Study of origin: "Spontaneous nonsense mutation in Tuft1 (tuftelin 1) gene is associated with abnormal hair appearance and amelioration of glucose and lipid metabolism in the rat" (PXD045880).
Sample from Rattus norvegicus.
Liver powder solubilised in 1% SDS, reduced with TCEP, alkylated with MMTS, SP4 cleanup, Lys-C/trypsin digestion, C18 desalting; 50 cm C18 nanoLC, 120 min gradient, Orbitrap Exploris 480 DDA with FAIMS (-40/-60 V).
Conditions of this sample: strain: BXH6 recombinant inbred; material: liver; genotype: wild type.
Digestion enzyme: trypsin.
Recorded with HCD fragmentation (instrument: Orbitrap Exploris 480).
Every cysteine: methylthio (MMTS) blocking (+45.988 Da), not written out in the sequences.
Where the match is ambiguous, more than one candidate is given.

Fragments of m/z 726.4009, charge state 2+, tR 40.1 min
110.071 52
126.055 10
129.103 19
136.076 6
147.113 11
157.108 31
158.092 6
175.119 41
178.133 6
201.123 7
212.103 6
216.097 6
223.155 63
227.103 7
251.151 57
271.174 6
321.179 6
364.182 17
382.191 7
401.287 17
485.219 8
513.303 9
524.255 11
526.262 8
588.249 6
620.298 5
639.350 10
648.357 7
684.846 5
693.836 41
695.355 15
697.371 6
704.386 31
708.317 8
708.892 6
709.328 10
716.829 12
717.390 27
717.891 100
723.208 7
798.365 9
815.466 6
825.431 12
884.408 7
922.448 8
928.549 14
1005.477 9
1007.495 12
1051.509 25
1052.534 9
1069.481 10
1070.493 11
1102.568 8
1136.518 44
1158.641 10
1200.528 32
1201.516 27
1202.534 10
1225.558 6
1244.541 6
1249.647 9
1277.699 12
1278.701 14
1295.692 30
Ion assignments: 175.12 -> y_1; 401.29 -> y_3; 815.47 -> y_7; 928.55 -> y_8; 1158.64 -> y_10; 1295.69 -> y_11; 648.36 -> y_11²⁺; 524.26 -> b_4; 825.43 -> b_7; 1051.51 -> b_9; 526.26 -> b_9²⁺; 1277.70 -> b_11; 639.35 -> b_11²⁺; 157.11 -> y_1-H2O; 158.09 -> y_1-NH3; 271.17 -> y_2-NH3; 513.30 -> y_4-NH3; 717.39 -> parent-H2O²⁺; 717.89 -> parent-NH3²⁺; 110.07 -> imm. H; 1278.70 -> b_11 iso1
Candidate peptides:
1. RHTELSTPELLR: secure
PTMs: none
Theoretical neutral mass: 1450.7892 Da
Error: -1.4 ppm
Order taken from the database: T3-E4, S6-T7, P8-E9